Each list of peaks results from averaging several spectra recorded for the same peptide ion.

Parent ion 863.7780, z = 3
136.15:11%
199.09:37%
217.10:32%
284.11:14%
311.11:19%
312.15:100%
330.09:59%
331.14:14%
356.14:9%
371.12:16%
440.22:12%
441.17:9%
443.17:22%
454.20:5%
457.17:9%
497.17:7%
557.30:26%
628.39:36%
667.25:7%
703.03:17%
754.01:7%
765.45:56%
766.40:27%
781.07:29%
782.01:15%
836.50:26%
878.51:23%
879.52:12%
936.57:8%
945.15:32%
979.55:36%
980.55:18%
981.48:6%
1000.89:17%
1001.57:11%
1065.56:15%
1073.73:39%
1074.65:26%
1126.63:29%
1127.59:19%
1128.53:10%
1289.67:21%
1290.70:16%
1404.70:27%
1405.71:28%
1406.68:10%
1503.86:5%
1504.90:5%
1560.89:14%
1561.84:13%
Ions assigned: 557.30 is y5; 628.39 is y6 +A; 765.45 is y7 +H; 878.51 is y8 +I; 440.22 is y8^2; 979.55 is y9 +T; 1126.63 is y10 +F; 1289.67 is y11 +Y; 1404.70 is y12 +D; 703.03 is y12^2; 1503.86 is y13 +V; 1560.89 is y14 +G; 781.07 is y14^2; 945.15 is y17^2 +AEQ; 1073.73 is y19^2 +EQ(deam); 754.01 is y20^3 +I; 217.10 is b2 +DT; 330.09 is b3 +L; 443.17 is b4 +I; 667.25 is y18-H2O^3; 199.09 is b2-H2O; 312.15 is b3-H2O; 136.15 is Imm-Y; 766.40 is y7+i; 879.52 is y8+i; 980.55 is y9+i; 1127.59 is y10+i; 1290.70 is y11+i; 1405.71 is y12+i; 1504.90 is y13+i; 1561.84 is y14+i
Sequence: DTLIEQ(deam)AEQGVDYFTIHAGVLLR
Match probability: 65%
Next best: DTLIEQAEQ(deam)GVDYFTIHAGVLLR, 30%

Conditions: Source organism: Zea mays. How were the ions fragmented? By HCD. Fragment m/z values are accurate only to about 0.5.